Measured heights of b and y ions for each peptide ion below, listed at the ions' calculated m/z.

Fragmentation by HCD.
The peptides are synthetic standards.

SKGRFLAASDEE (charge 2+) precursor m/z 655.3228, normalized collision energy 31
148.060 = 31 y1
216.134 = 21 b2
277.103 = 17 y2
392.130 = 14 y3
416.245 = 21 b8++
459.761 = 14 b9++
479.162 = 17 y4
517.275 = 100 b10++
581.796 = 90 b11++
689.409 = 31 b6
760.446 = 45 b7
831.484 = 62 b8
918.516 = 24 b9
1033.542 = 55 b10
1094.511 = 31 y10
1162.585 = 21 b11

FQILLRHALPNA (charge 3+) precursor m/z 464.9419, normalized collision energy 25
204.098 = 5 y2
276.134 = 20 b2
301.151 = 19 y3
389.218 = 5 b3
414.235 = 1 y4
446.262 = 2 y8++
454.777 = 12 b7++
490.295 = 57 b8++
502.302 = 2 b4
546.837 = 100 b9++
559.346 = 6 y10++
595.364 = 5 b10++
652.385 = 27 b11++
771.488 = 2 b6
908.547 = 2 b7
979.584 = 3 b8
1092.668 = 5 b9

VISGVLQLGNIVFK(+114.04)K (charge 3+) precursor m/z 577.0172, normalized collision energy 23
147.113 = 2 y1
213.160 = 32 b2
300.192 = 2 b3
357.213 = 3 b4
389.251 = 3 y2
431.761 = 1 y6++
456.282 = 4 b5
460.272 = 1 y7++
516.814 = 2 y8++
536.319 = 13 y3
569.366 = 2 b6
580.843 = 1 y9++
635.388 = 19 y4
637.385 = 8 y10++
686.919 = 1 y11++
697.424 = 5 b7
715.430 = 5 y12++
748.472 = 3 y5
758.946 = 100 y13++
810.508 = 1 b8
815.488 = 7 y14++
862.515 = 4 y6
867.530 = 1 b9
919.536 = 11 y7
981.573 = 6 b10
1032.620 = 7 y8
1094.657 = 2 b11
1160.679 = 2 y9

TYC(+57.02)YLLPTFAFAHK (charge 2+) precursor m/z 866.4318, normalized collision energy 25
147.113 = 1 y1
265.118 = 6 b2
284.172 = 3 y2
355.209 = 3 y3
425.149 = 13 b3
502.277 = 3 y4
573.314 = 2 y5
588.212 = 9 b4
701.296 = 13 b5
720.383 = 2 y6
734.376 = 16 y12++
814.380 = 9 b6
821.430 = 2 y7
918.483 = 100 y8
1031.567 = 33 y9
1144.651 = 16 y10
1307.715 = 13 y11
1467.745 = 6 y12

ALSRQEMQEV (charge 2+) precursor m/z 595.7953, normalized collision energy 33
118.086 = 24 y1
185.128 = 19 b2
247.129 = 5 y2
343.185 = 5 b6++
408.705 = 7 b7++
428.262 = 12 b4
472.735 = 5 b8++
537.256 = 7 b9++
556.320 = 9 b5
685.363 = 100 b6
816.403 = 94 b7
944.462 = 89 b8
1006.462 = 28 y8
1073.504 = 26 b9

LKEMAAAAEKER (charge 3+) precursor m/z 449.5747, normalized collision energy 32
175.119 = 39 y1
216.632 = 5 y3++
242.186 = 17 b2
281.153 = 4 y4++
304.162 = 18 y2
316.672 = 23 y5++
352.190 = 31 y6++
371.229 = 13 b3
387.709 = 33 y7++
423.227 = 45 y8++
432.257 = 53 y3
458.234 = 3 b9++
488.748 = 41 y9++
502.269 = 2 b4
553.269 = 54 y10++
561.299 = 64 y4
617.316 = 48 y11++
632.336 = 100 y5
644.344 = 12 b6
703.373 = 91 y6
715.381 = 6 b7
774.410 = 74 y7
786.418 = 3 b8
845.448 = 75 y8
976.488 = 18 y9
1105.531 = 9 y10

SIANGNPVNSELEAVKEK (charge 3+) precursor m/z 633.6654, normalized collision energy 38
147.113 = 17 y1
201.123 = 100 b2
272.160 = 12 b3
276.155 = 31 y2
404.250 = 55 y3
443.225 = 7 b5
503.319 = 28 y4
557.268 = 13 b6
573.804 = 7 y10++
574.356 = 36 y5
654.321 = 3 b7
671.864 = 35 y12++
703.398 = 31 y6
757.396 = 2 y14++
816.483 = 35 y7
945.525 = 14 y8
1032.557 = 34 y9
1146.600 = 66 y10
1196.591 = 4 b12
1245.668 = 14 y11
1342.721 = 40 y12

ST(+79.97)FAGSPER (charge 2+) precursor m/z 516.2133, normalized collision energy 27
175.119 = 6 y1
269.053 = 11 b2
382.190 = 5 y7++
401.214 = 26 y3
416.122 = 5 b3
487.159 = 2 b4
488.246 = 14 y4
545.268 = 92 y5
616.305 = 100 y6
763.373 = 34 y7

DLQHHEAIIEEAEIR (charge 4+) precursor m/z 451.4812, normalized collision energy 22
175.119 = 13 y1
229.118 = 4 b2
244.645 = 12 y4++
288.203 = 46 y2
309.166 = 3 y5++
380.672 = 2 b6++
396.200 = 2 b10+++
416.191 = 28 b7++
417.246 = 69 y3
472.733 = 100 b8++
488.283 = 53 y4
529.275 = 54 b9++
593.796 = 83 b10++
617.325 = 26 y5
658.318 = 48 b11++
693.836 = 5 b12++
746.368 = 3 y6
831.374 = 14 b7
944.458 = 22 b8
1057.542 = 4 b9

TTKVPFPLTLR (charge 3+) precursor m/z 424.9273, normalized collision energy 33
175.119 = 21 y1
203.103 = 4 b2
264.163 = 3 b5++
288.203 = 7 y2
300.197 = 19 y5++
331.198 = 6 b3
389.251 = 43 y3
430.266 = 31 b4
502.335 = 49 y4
527.319 = 18 b5
599.388 = 100 y5
674.387 = 12 b6
746.456 = 2 y6
843.509 = 9 y7